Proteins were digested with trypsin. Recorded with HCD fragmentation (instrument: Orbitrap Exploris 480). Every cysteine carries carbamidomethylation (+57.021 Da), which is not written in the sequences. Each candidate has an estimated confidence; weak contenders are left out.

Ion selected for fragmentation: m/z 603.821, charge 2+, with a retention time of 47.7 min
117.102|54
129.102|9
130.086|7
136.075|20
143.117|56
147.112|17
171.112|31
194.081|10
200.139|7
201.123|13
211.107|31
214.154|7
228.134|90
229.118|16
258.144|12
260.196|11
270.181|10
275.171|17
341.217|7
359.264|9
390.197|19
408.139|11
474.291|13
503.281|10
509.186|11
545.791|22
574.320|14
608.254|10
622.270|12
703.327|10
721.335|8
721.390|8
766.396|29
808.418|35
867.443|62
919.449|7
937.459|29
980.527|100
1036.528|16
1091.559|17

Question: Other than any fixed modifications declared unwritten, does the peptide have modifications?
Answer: Modifications to report: none.

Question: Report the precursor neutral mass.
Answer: It comes to 1205.627 Da, via (m/z − 1.00728) × 2.

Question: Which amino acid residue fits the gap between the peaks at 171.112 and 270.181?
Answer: A difference of 99.069 is observed; it matches valine (V), residue mass 99.068.

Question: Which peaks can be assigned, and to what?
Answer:
147.112 → y1
275.171 → y2
390.197 → y3
503.281 → y4
574.320 → y5
721.390 → y6
808.418 → y7
937.459 → y8
1036.528 → y9
171.112 → b2
270.181 → b3
129.102 → y1-H2O
130.086 → y1-NH3
258.144 → y2-NH3
919.449 → y8-H2O
143.117 → a2

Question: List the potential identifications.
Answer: {"GIVESFAIDQK": "confident, 99%"}
Another precursor seems to contribute: VQLTYEDVIK (2+, m/z 604.33): b2 228.134, y2 260.196, b3 341.217, y3 359.264, y4 474.291, y6 766.396, y7 867.443, y8 980.527